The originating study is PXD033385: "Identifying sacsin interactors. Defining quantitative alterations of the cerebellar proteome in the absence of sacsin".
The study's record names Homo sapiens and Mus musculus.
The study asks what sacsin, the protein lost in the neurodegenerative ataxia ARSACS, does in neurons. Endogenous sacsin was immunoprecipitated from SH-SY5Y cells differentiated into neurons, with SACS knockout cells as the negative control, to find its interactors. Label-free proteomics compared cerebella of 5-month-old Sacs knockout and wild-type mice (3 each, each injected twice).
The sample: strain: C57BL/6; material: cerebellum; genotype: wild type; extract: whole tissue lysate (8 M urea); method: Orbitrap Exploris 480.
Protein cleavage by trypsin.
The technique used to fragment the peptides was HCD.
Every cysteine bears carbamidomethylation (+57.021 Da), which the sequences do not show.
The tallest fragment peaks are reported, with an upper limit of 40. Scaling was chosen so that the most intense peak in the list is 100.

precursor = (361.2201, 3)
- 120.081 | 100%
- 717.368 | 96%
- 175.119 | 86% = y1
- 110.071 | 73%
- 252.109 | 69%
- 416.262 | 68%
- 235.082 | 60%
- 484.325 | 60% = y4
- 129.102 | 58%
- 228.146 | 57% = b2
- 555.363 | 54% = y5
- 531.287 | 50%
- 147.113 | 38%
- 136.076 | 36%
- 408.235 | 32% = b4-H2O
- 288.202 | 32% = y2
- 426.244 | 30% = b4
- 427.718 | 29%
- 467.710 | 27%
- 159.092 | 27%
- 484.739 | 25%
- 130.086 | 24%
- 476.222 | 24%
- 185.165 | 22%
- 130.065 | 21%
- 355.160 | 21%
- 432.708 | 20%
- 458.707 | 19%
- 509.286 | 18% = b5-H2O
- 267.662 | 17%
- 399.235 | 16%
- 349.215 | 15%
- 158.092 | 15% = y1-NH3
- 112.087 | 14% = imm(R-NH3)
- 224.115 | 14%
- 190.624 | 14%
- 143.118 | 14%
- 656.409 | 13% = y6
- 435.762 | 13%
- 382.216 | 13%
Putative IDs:
1. RAPTTALT[Dehydrated]LR: 85%
Mods: dehydration on T8
Theoretical neutral mass: 1080.6404 Da
Precursor error: -1.8 ppm
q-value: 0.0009
Order not fixed by the main ion series: R1-A2, P3-T4, L7-T8